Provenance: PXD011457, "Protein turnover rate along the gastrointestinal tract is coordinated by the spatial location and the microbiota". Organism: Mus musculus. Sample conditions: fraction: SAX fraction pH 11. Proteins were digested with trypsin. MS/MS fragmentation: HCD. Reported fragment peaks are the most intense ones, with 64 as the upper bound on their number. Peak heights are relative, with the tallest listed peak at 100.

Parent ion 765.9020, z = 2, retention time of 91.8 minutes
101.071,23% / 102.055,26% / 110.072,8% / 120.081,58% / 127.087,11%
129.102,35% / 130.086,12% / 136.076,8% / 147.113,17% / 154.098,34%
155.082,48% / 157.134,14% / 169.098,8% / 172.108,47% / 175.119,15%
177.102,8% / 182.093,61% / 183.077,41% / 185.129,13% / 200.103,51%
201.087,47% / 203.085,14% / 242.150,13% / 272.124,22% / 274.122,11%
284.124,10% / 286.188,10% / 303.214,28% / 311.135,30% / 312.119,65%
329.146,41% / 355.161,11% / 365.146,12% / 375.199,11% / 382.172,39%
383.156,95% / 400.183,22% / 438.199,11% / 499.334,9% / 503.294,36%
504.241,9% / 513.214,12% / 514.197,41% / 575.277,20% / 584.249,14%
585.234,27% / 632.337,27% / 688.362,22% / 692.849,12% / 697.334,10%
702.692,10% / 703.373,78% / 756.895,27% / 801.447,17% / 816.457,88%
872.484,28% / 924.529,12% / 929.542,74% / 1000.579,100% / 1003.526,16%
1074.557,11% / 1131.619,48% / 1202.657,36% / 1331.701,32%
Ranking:
- QAEAMALLAEAERK: 99%
Mods: none
Calculated monoisotopic mass: 1529.7872 Da
Cleavages seen: 11 of 13
Species: Mus musculus
Observed mass: 1529.789 Da
Residues whose order the peaks leave open: Q1-A2, A11-E12
Fragment matches: 101.071 a(1), 102.055 E immonium, 129.102 y(1)-H2O, 130.086 y(1)-NH3, 147.113 y(1), 157.134 internal AL-CO, 172.108 a(2), 182.093 b(2)-H2O, 183.077 b(2)-NH3, 185.129 internal AL, 200.103 b(2), 201.087 internal AE, 203.085 internal AM, 272.124 internal AEA, 274.122 internal AMA, 286.188 y(2)-NH3, 303.214 y(2), 311.135 b(3)-H2O, 312.119 b(3)-NH3, 329.146 b(3), 382.172 b(4)-H2O, 383.156 b(4)-NH3, 400.183 b(4), 503.294 y(4), 513.214 b(5)-H2O, 514.197 b(5)-NH3, 584.249 b(6)-H2O, 585.234 b(6)-NH3, 632.337 y(5), 692.849 b(13)^2, 697.334 b(7)-H2O, 703.373 y(6), 756.895 parent-H2O^2, 816.457 y(7), 929.542 y(8), 1000.579 y(9), 1131.619 y(10), 1202.657 y(11), 1331.701 y(12)